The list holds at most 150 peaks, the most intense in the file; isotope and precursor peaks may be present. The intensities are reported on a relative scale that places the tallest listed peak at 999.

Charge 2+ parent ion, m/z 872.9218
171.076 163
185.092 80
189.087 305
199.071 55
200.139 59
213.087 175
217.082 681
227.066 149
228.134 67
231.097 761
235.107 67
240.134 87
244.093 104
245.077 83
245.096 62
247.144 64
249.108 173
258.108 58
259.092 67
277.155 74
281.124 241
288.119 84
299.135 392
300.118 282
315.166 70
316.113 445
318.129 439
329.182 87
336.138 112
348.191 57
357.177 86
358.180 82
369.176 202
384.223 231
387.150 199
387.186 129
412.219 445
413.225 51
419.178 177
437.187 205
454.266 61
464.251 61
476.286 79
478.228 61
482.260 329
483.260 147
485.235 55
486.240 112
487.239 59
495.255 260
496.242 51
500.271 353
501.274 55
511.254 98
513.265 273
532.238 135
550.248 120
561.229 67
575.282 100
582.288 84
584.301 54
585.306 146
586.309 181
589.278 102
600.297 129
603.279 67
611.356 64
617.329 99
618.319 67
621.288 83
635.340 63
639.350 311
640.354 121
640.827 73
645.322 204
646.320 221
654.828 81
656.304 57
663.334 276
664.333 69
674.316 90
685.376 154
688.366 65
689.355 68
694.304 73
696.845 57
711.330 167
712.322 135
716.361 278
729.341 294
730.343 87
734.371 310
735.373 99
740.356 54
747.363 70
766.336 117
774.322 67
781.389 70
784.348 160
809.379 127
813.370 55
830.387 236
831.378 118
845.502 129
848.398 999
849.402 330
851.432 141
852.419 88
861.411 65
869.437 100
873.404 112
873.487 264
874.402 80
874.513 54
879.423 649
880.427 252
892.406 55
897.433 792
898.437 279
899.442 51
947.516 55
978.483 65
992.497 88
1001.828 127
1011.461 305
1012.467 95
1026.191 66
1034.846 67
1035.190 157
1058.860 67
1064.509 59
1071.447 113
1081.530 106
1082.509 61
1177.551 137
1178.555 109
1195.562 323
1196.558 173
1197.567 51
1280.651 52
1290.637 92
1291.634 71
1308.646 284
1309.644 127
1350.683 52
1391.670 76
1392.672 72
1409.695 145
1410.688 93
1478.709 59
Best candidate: EEKIYAYPSNITSET (very likely)
Modifications: none
Elemental formula: C77H117N17O29
Mass error: +5.0 ppm
Backbone bonds with an ion: 10 of 14
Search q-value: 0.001
From protein: Transmembrane protein 192 (TMEM192, Q8IY95)
Position in protein: 209-223
Taxon: Homo sapiens
Precursor neutral mass: 1743.829 Da
Order not fixed by the main ion series: P8-N10, E14-T15
Fragment assignments: 249.108 y2 +ET, 336.138 y3 +S, 437.187 y4 +T, 848.398 y8, 1011.461 y9 +Y, 259.092 b2 +EE, 387.186 b3 +K, 500.271 b4 +I, 663.334 b5 +Y, 734.371 b6 +A, 897.433 b7 +Y, 1195.562 b10 +PSN, 1308.646 b11 +I, 654.828 b11²⁺, 1409.695 b12 +T, 318.129 y3-H2O, 419.178 y4-H2O, 830.387 y8-H2O, 831.378 y8-NH3, 369.176 b3-H2O, 482.260 b4-H2O, 645.322 b5-H2O, 716.361 b6-H2O, 879.423 b7-H2O, 1177.551 b10-H2O, 589.278 b10-H2O²⁺, 1290.637 b11-H2O, 1391.670 b12-H2O, 1478.709 b13-H2O, 740.356 b13-NH3²⁺, 231.097 a2, 635.340 a5, 869.437 a7, 1280.651 a11, 171.076 internal TS-H2O, 185.092 internal PS, 189.087 internal TS, 199.071 internal SE-H2O, 200.139 internal NI-CO, 217.082 internal SE, 228.134 internal NI, 235.107 internal YA, 277.155 internal IY, 281.124 internal PSN-H2O, 299.135 internal PSN, 315.166 internal SNI, 329.182 internal NIT, 348.191 internal IYA, 412.219 internal PSNI, 476.286 internal KIYA, 511.254 internal IYAY, 513.265 internal PSNIT, 600.297 internal PSNITS, 413.225 internal PSNI+i, 483.260 b4-H2O+i, 501.274 b4+i, 664.333 b5+i, 735.373 b6+i, 849.402 y8+i, 880.427 b7-H2O+i, 898.437 b7+i, 899.442 b7+2i, 1012.467 y9+i, 1178.555 b10-H2O+i, 1196.558 b10+i, 1197.567 b10+2i, 1291.634 b11-H2O+i, 1309.644 b11+i, 1392.672 b12-H2O+i, 1410.688 b12+i

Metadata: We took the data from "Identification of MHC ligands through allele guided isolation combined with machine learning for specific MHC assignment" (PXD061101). Sample organism: Homo sapiens. Experimental condition: strain: LP-1; material: cell line MHC class I immunopeptides; extract: sequential acetonitrile elution (mix). Take into account that no protease digestion was applied to these peptides. Acquisition: HCD on Q Exactive.